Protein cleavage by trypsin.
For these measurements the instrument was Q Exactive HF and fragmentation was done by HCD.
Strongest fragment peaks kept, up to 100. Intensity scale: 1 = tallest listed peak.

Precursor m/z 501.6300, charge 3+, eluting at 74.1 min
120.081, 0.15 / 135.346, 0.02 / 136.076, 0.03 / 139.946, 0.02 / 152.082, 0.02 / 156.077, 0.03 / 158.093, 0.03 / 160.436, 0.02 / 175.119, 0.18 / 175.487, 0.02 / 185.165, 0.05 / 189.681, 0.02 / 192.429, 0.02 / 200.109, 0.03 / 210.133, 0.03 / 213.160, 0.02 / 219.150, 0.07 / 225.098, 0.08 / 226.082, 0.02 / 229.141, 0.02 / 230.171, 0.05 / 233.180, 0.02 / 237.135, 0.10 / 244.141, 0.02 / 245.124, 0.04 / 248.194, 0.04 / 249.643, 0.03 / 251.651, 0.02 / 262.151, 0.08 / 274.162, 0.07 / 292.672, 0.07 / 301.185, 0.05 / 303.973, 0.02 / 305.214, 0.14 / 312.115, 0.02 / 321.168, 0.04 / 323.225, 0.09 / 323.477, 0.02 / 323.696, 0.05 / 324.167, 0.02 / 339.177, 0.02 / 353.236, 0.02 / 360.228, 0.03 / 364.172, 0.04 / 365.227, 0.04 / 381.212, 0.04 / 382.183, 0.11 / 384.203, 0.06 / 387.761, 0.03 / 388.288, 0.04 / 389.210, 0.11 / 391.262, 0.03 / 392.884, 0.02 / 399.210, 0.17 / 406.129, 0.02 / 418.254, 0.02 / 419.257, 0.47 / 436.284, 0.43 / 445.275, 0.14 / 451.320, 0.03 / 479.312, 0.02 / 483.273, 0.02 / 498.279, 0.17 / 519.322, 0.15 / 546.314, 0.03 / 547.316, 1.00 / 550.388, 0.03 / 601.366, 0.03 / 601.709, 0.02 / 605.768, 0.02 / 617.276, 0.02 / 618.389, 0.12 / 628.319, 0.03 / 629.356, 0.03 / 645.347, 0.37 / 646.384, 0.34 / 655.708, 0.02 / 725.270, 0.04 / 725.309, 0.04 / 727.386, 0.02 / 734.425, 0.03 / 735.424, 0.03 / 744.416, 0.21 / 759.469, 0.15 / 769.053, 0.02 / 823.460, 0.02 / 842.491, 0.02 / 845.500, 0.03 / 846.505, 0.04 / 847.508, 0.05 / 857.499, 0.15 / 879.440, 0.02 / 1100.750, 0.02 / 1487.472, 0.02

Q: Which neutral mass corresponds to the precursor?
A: 1501.868 Da = 3 × (m/z − 1.00728).

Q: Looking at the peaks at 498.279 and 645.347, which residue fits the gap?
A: Gap: 147.068 | Match: phenylalanine (F) | Residue mass: 147.068

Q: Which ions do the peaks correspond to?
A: 120.081 is immonium F, 158.093 is y1-NH3, 175.119 is y1, 185.165 is int(VL-CO), 200.109 is y3++, 213.160 is int(VL), 225.098 is int(HS), 237.135 is int(VH), 244.141 is y2-H2O, 245.124 is y2-NH3, 249.643 is y4++, 262.151 is y2, 305.214 is cleaved tag, 324.167 is int(VHS), 360.228 is int(LVF), 382.183 is y3-NH3, 384.203 is int(FVH), 391.262 is a1, 399.210 is y3, 419.257 is b1, 483.273 is int(VFVH), 498.279 is y4, 519.322 is a2, 547.316 is b2, 618.389 is a3, 628.319 is y5-NH3, 629.356 is b3-NH3, 645.347 is y5, 646.384 is b3, 727.386 is y6-NH3, 744.416 is y6, 759.469 is b4, 857.499 is y7

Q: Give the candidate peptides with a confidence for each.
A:
1. (tmtpro)-NQVLVFVHSR (prob. 0.99)

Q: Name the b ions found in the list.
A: b1, b2, b3 and b4.

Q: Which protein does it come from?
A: U5 small nuclear ribonucleoprotein 200 kDa helicase (Snrnp200, Q6P4T2), residues 719 to 728.